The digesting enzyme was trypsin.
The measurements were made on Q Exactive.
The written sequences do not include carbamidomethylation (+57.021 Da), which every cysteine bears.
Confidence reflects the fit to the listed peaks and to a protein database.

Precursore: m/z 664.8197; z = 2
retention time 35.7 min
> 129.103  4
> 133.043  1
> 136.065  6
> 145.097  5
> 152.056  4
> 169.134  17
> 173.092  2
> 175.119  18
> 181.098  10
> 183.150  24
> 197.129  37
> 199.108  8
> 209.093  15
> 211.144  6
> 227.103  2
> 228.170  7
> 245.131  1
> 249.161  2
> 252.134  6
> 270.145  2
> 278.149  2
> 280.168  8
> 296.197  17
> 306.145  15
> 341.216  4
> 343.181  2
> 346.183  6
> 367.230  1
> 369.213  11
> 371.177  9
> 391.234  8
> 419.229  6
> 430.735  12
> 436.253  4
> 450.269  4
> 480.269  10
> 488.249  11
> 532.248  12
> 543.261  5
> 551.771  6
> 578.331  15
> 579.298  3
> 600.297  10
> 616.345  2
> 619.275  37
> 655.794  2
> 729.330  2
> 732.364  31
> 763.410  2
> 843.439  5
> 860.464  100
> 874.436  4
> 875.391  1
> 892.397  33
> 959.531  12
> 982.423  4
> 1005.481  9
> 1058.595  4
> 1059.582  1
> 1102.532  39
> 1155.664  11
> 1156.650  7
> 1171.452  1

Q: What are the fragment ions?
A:
133.043,imm C(cam)
175.119,y1
199.108,a2
209.093,b2-H2O
227.103,b2
306.145,b3-H2O
371.177,int. PLC
419.229,b4-H2O
532.248,y5
543.261,y10-NH3^2
551.771,y10^2
600.297,y11^2
619.275,y6
732.364,y7
892.397,y8
1005.481,y9
1102.532,y10

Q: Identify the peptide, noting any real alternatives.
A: EPPLCISGNADR
Conf.: 99%